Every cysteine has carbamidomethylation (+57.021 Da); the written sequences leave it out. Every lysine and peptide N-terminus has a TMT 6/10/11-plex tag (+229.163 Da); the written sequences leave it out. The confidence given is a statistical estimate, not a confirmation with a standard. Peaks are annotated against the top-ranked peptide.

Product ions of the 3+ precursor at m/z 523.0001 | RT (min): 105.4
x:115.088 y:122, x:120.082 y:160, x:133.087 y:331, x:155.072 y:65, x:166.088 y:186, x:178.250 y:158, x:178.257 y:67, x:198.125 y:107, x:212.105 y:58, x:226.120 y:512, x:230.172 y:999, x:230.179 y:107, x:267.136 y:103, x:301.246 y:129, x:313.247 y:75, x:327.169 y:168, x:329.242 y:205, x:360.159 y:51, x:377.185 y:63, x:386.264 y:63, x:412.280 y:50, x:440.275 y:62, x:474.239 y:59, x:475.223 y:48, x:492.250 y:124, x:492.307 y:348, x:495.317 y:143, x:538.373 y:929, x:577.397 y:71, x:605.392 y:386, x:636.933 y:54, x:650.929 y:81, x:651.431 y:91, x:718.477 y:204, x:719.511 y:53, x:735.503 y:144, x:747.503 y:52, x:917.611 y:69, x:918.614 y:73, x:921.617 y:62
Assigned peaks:
y1 166.09
y2 267.14
y4 492.25
b1 329.24
b2 492.31
b3 605.39
b4 718.48
b5++ 538.37
b7++ 650.93
y3-H2O 377.19
y4-H2O 474.24
y4-NH3 475.22
a1 301.25
a3 577.40
PQ-CO internal 198.13
PQ internal 226.12
PQT internal 327.17
YLLK internal 747.50
imm(F) 120.08
tag ion 230.17
b7++ iso1 651.43
Rank 1: VYLLKPQTF
P(correct): 99%
Other contenders: n/a
PTMs: only the fixed ones
Elemental formula: C71[13C]8H125N13[15N]2O17
Mass error: +12.6 ppm
Explained intensity: 74%
Bond coverage: 7 of 8
Measured neutral mass: 1565.978 Da
Stretches of unproven order: P6-Q7

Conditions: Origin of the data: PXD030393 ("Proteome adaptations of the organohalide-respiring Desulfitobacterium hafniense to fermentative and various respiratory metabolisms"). Taxon: Desulfitobacterium hafniense DCB-2. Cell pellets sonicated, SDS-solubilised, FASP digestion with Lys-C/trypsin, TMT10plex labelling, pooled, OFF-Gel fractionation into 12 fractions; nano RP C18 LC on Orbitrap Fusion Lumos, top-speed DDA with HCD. Sample details: strain: DCB-2; material: cells; extract: OFF-Gel peptide fraction; fraction: 11. Digested with trypsin. MS2 spectra: HCD, acquired on Orbitrap Fusion Lumos.